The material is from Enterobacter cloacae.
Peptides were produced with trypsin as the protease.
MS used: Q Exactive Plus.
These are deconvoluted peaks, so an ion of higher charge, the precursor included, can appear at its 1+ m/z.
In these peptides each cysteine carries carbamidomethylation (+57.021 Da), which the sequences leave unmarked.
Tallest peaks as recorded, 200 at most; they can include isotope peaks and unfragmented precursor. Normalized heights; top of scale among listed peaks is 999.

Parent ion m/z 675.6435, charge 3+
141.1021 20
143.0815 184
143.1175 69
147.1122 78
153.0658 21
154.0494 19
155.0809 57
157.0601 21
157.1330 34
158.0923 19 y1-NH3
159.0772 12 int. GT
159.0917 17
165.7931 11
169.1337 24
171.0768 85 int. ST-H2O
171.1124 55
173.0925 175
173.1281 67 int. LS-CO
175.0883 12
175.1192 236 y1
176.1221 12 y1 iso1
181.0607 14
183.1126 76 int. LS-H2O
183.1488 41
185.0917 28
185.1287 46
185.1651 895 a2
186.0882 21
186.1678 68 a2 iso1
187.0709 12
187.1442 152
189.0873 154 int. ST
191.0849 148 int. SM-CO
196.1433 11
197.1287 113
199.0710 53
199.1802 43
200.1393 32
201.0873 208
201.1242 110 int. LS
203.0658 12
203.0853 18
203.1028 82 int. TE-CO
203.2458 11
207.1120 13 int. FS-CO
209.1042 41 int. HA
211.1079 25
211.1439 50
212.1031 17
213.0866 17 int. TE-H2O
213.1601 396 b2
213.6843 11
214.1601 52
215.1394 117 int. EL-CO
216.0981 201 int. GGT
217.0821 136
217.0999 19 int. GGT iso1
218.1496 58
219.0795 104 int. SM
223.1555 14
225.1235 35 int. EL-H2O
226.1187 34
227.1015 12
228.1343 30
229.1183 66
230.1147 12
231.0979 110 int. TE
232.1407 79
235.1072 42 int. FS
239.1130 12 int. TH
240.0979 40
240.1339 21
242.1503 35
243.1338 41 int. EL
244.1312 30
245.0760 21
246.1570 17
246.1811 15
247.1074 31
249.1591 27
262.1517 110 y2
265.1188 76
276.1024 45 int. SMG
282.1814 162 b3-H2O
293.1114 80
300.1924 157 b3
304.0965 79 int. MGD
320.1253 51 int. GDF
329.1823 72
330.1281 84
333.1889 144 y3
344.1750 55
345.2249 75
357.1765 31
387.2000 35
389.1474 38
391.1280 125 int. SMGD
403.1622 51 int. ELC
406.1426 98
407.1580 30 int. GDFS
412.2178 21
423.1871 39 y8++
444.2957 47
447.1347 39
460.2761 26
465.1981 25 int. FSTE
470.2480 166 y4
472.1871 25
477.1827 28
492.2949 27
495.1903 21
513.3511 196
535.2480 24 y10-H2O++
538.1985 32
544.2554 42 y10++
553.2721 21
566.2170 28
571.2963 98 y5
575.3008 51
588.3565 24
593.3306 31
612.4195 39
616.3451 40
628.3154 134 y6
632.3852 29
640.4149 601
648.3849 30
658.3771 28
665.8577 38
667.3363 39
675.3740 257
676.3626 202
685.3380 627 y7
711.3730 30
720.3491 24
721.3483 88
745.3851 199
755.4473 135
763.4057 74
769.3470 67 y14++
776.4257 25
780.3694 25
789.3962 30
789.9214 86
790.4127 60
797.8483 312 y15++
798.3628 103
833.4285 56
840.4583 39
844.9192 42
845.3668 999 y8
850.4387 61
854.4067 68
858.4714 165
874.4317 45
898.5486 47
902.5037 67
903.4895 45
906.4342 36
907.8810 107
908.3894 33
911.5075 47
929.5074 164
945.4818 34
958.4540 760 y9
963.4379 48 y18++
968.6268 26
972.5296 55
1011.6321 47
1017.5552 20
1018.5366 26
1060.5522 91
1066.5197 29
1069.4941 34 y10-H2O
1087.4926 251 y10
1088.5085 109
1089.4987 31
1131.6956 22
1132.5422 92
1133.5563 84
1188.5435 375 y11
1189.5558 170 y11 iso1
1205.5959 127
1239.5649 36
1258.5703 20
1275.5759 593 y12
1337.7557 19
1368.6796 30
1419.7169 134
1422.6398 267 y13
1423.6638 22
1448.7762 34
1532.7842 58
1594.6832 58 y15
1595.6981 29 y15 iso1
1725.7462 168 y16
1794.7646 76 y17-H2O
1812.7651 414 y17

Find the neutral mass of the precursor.
2023.909 Da, obtained as 3 × (m/z − 1.00728).

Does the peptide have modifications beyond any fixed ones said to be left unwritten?
No.

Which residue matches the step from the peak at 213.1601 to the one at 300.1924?
Gap: 87.0323 | Match: serine (S) | Residue mass: 87.0320

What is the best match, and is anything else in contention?
VLSMGDFSTELCGGTHASR
Confidence: 99%

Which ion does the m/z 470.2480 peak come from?
The peak at m/z 470.2480 belongs to y4, i.e. the last 4 residues (HASR), charge 1+.

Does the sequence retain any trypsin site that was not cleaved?
Count: 0.

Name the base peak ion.
Peak m/z 845.3668 -> y8: the last 8 residues (CGGTHASR), charge 1+.

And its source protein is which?
Alanine--tRNA ligase (alaS, A0A7H8UDQ4), residues 655 to 673 (shared; other genes: 1).